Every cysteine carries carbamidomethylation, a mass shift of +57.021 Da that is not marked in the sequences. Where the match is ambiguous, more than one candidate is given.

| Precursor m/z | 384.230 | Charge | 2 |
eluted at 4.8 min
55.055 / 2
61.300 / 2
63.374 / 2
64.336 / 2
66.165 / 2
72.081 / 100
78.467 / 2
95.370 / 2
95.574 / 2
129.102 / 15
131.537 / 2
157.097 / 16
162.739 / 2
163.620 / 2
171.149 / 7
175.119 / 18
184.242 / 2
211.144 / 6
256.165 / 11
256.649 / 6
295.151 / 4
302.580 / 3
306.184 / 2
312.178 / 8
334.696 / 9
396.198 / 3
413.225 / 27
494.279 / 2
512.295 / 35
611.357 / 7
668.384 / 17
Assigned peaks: [(175.119, "y1 +R"), (312.178, "y2 +H"), (413.225, "y3 +T"), (512.295, "y4 +V"), (256.649, "y4++"), (611.357, "y5 +V"), (306.184, "y5++"), (668.384, "y6 +G"), (334.696, "y6++"), (157.097, "b2 +VG"), (256.165, "b3 +V"), (295.151, "y2-NH3"), (396.198, "y3-NH3"), (494.279, "y4-H2O"), (129.102, "a2"), (72.081, "immonium V")]
Rank 1: VGVVTHR, probability 99%
Formula: C33H58N12O9 | Monoisotopic mass: 766.4450 Da | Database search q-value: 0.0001 | Source protein: 40S ribosomal protein S4 (ASPBRDRAFT_51000, A0A1L9V2R0) | Position in protein: 192-198 | Measured neutral mass: 766.445 Da

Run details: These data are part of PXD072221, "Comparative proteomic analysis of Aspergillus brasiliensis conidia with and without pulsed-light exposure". This one is from Aspergillus brasiliensis CBS 101740. Recorded for this sample: strain: CBS 101740; material: conidia; treatment: untreated control; dose: 0 J/cm2. Cleavage enzyme: trypsin. For these measurements the instrument was Q Exactive HF.